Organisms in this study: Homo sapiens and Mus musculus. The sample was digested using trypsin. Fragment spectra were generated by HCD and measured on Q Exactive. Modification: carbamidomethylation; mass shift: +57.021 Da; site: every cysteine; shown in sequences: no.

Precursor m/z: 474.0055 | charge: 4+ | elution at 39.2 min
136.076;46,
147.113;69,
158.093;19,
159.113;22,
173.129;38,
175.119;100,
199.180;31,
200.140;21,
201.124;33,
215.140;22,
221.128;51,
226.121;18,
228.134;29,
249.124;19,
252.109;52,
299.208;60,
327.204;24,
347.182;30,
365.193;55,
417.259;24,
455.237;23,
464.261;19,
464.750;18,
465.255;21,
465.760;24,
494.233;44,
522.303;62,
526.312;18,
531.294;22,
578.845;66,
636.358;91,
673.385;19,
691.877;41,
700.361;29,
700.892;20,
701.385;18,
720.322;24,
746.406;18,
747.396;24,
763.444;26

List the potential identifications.
HNLEQDLVREELNKR
Posterior probability: 99%

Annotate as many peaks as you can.
y1-NH3 (158.09); y1 (175.12); int NL-CO (200.14); int NL (228.13); b2 (252.11); b3-H2O (347.18); b3 (365.19); y3 (417.26); b4 (494.23); y8++ (522.30); y9++ (578.85); y10++ (636.36); y11-NH3++ (691.88)

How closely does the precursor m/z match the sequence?
+3.4 ppm, based on a calculated m/z of 474.0039.

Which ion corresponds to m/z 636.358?
The peak at m/z 636.358 belongs to y10++, i.e. the last 10 residues (DLVREELNKR), charge 2+.